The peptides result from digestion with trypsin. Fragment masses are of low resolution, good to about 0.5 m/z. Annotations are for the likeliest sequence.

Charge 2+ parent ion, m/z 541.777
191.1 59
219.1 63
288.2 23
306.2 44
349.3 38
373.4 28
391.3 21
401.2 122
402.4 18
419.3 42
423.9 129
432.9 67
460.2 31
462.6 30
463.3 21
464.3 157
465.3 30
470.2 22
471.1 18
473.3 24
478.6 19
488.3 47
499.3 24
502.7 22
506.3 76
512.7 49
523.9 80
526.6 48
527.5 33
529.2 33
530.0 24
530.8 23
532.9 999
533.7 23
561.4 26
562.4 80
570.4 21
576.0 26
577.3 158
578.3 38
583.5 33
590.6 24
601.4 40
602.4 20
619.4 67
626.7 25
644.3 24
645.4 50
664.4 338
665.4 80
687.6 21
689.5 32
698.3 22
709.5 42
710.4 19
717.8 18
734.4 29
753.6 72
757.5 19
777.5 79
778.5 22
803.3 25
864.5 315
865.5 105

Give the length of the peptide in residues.
10 residues in total.

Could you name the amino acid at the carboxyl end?
R, arginine.

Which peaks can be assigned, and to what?
349.3 = y3, 464.3 = y4, 577.3 = y5, 664.4 = y6, 777.5 = y7, 864.5 = y8, 219.1 = b2, 306.2 = b3, 419.3 = b4, 506.3 = b5, 619.4 = b6, 734.4 = b7, 423.9 = y8-H2O++, 288.2 = b3-H2O, 401.2 = b4-H2O, 488.3 = b5-H2O, 601.4 = b6-H2O, 191.1 = a2, 391.3 = a4, 532.9 = precursor-H2O++, 402.4 = b4-H2O 13C, 465.3 = y4 13C, 578.3 = y5 13C, 602.4 = b6-H2O 13C, 665.4 = y6 13C, 778.5 = y7 13C, 865.5 = y8 13C

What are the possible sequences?
AFSLSIDSSR
Certainty: confident
Close rivals: nothing close

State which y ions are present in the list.
y3, y4, y5, y6, y7 and y8.

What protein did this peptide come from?
Integrin alpha second immunoglobulin-like domain-containing protein (A0A8W8M8W7), residues 864 to 873.

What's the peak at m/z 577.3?
What appears at m/z 577.3 is y5, namely the last 5 residues (IDSSR), charge 1+.